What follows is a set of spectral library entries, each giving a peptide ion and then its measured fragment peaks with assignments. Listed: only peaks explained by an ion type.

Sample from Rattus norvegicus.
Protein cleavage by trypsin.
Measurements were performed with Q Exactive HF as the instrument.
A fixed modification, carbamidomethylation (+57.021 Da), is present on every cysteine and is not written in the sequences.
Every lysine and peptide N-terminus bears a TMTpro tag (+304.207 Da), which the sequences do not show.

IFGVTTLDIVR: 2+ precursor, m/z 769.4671
120.081 2 F immonium
158.092 1 y1-NH3
175.119 15 y1
257.161 3 y2-NH3
274.187 2 y2
305.214 7 tag ion
330.166 2 internal-TLD
387.271 25 y3
390.303 9 a1
418.298 16 b1
431.213 2 internal-TTLD
485.271 2 y4-NH3
502.298 2 y4
565.366 4 b2
615.381 2 y5
622.388 5 b3
693.461 2 a4
716.429 2 y6
721.456 8 b4
804.493 1 b5-H2O
817.477 4 y7
822.503 5 b5
905.541 6 b6-H2O
916.546 2 y8
923.552 3 b6
973.567 9 y9
1103.608 2 y10-NH3
1120.635 28 y10
1151.662 15 b8
1264.745 2 b9
1537.924 100 precursor
Certainty: 99%

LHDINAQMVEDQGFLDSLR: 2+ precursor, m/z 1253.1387
110.071 6 H immonium
175.119 20 y1
253.093 6 internal-HD
288.203 3 y2
305.214 16 tag ion
366.177 3 internal-HDI
375.235 59 y3
390.303 23 a1
418.298 59 b1
473.234 3 y4-NH3
490.261 7 y4
527.362 10 a2
555.357 26 b2
603.346 5 y5
670.384 87 b3
750.414 5 y6
755.473 7 a4
783.468 26 b4
807.435 15 y7
869.515 3 a5
897.510 28 b5
917.483 4 y8-H2O
935.493 100 y8
940.553 4 a6
968.548 20 b6
1033.501 4 y9-NH3
1050.520 24 y9
1068.609 5 a7
1096.606 28 b7
1179.563 19 y10
1199.653 3 a8
1227.646 20 b8
1278.632 17 y11
1326.714 13 b9
1520.709 8 y13-NH3
1553.764 3 b11-NH3
2070.962 3 y18-NH3
Certainty: 99%

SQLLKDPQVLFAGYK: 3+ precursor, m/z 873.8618
120.081 10 F immonium
305.214 11 tag ion
392.246 8 b1
451.320 24 y1
520.305 7 b2
614.383 8 y2
633.389 12 b3
671.405 32 y3
742.442 28 y4
746.474 12 b4
889.510 29 y5
1002.594 25 y6
1101.663 8 y7
1178.776 13 b5
1293.802 100 b6
1326.774 40 y9
1441.804 5 y10
1518.913 42 b8
1589.986 9 a9
1617.981 33 b9
1731.066 27 b10
1878.134 10 b11
1949.172 5 b12
Certainty: 99%

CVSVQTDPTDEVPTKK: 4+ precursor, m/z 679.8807
171.113 5 internal-PT-CO
199.108 4 internal-PT
213.087 3 internal-DP
217.082 4 internal-TD
245.077 3 internal-DE
296.125 5 internal-TDP-H2O
305.215 8 tag ion
314.135 10 internal-TDP
415.183 4 internal-TDPT
443.178 14 internal-PTDE
451.320 18 y1
465.245 19 b1
536.319 5 a2
542.246 3 internal-PTDEV
564.314 16 b2
633.335 9 b3-H2O
651.346 41 b3
722.420 7 a4
732.405 12 b4-H2O
750.415 27 b4
811.984 13 y9++
878.477 10 b5
883.622 4 y2
979.520 5 b6
984.670 5 y3
1081.723 100 y4
1094.548 20 b7
1180.792 10 y5
1309.835 7 y6
1424.862 8 y7
1525.909 7 y8
Certainty: 99%

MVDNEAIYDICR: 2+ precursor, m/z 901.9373
136.076 22 Y immonium
175.119 10 y1
305.214 10 tag ion
318.123 5 y2-NH3
436.255 13 b1
448.234 28 y3
910.445 10 y7
964.474 12 b6
1077.559 6 b7
1153.531 28 y9
1268.557 7 y10
1355.649 7 b9
1367.626 9 y11
1802.871 100 precursor
Certainty: 99%